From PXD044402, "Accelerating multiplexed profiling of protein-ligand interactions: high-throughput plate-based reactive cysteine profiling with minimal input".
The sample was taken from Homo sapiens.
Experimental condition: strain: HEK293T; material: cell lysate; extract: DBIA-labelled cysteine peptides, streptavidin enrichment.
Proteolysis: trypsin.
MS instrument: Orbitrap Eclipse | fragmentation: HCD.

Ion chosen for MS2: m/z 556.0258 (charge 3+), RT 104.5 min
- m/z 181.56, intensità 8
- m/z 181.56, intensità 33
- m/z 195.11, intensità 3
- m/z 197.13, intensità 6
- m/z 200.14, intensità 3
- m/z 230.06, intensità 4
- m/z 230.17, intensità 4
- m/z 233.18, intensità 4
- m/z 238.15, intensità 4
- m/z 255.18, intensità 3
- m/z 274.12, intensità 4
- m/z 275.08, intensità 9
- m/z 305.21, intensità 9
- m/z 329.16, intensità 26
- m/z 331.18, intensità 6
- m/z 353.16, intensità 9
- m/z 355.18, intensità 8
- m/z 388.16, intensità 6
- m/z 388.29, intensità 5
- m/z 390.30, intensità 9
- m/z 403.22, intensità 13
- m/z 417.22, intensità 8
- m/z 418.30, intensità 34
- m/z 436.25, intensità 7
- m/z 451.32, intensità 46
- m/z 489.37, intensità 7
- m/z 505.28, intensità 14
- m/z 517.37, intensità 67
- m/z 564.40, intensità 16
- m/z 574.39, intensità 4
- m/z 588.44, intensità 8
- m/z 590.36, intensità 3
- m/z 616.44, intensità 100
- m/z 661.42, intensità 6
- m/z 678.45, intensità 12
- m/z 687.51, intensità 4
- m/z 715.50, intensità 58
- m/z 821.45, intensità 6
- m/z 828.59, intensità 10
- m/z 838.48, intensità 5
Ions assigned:
451.32	y1
564.40	y2
678.45	y3
838.48	y4
418.30	b1
517.37	b2
616.44	b3
715.50	b4
828.59	b5
661.42	y3-NH3
821.45	y4-NH3
390.30	a1
489.37	a2
588.44	a3
687.51	a4
274.12	LC[Carbamidomethyl] internal
275.08	C[Carbamidomethyl]N internal
388.16	LC[Carbamidomethyl]N internal
305.21	intact tag
Best match: [TMTpro]-LVVVLC[Carbamidomethyl]NLK[TMTpro]
P(correct): 0.99
Runners-up: -
Chemical formula: C64[13C]14H138N14[15N]4O18S
Calculated mass: 1665.0508 Da
Precursor mass error: +2.8 ppm
Explained intensity: 70%
Taxon: Homo sapiens